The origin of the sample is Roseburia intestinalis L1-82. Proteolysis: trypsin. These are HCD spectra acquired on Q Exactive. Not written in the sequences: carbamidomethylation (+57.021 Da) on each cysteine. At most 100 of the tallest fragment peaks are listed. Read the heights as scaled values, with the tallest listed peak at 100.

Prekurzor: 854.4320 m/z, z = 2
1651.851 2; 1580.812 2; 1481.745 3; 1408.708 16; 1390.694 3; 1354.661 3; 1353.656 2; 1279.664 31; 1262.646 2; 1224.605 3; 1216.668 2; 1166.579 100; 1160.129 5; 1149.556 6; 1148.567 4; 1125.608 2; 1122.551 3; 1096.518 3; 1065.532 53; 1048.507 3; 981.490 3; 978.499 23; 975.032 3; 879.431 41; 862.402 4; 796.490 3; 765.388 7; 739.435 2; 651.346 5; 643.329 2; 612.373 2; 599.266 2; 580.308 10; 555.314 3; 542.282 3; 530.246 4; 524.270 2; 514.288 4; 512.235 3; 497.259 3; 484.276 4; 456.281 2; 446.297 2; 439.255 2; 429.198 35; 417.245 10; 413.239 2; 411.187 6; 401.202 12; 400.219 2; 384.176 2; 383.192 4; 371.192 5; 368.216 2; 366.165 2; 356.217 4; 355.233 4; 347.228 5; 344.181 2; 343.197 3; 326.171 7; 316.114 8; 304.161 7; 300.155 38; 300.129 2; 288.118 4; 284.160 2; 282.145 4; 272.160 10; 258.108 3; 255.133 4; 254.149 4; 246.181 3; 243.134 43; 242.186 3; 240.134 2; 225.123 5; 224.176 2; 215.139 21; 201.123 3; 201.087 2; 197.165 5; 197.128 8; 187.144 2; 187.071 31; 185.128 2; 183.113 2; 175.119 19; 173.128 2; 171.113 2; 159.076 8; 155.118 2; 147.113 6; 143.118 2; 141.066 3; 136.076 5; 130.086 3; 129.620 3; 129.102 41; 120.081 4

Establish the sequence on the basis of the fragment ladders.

The precursor's neutral mass is 1706.849 Da, given m/z 854.4320 and charge 2+.

y-ion ladder, read starting at the C-terminus, from H2O plus a proton (19.018):
y1 175.119: +156.101 = R
y2 304.161: +129.042 = E
y3 417.245: +113.084 = L/I
y4 580.308: +163.063 = Y
y5 651.346: +71.038 = A
y6 765.388: +114.042 = N
y7 879.431: +114.043 = N
y8 978.499: +99.068 = V
y9 1065.532: +87.033 = S
y10 1166.579: +101.047 = T
y11 1279.664: +113.085 = L/I
y12 1408.708: +129.044 = E
From the final y ion to the full peptide (MH+): 299.15 = tentatively L/I + W, order unknown

b series, N-terminal end first, starting from the mass of a proton (1.007):
b? 187.071: +186.064 = tentatively W, or A + D, or E + G, order unknown
b? 300.155: +113.084 = L/I
b? 429.198: +129.043 = E
b? 542.282: +113.084 = L/I
b? 643.329: +101.047 = T

Reading, N- to C-terminus: {186.064}LELTSVNNAYLER (unresolved stretches are given as masses). Mass does not tell L from I, so L stands for either.

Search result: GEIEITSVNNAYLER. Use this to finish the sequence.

The gap of 186.064 is GE, calculated 186.064.
Calculated mass 1706.848 Da; observed 1706.849 Da.

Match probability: 0.99
Marked peaks:
y1	175.119
y2	304.161
y3	417.245
y4	580.308
y5	651.346
y6	765.388
y7	879.431
y8	978.499
y9	1065.532
y10	1166.579
y11	1279.664
y12	1408.708
b2	187.071
b3	300.155
b4	429.198
b5	542.282
b6	643.329
y3-NH3	400.219
y7-NH3	862.402
y9-NH3	1048.507
y10-H2O	1148.567
y10-NH3	1149.556
y11-NH3	1262.646
y12-H2O	1390.694
b3-H2O	282.145
b4-H2O	411.187
b5-H2O	524.270
a2	159.076
a3	272.160
a4	401.202
a5	514.288
int IT-CO	187.144
int IT-H2O	197.128
int IT	215.139
int EI-H2O	225.123
int EI	243.134
int NNA	300.129
int EIT-H2O	326.171
int EIT	344.181
int IEI	356.217
immonium Y	136.076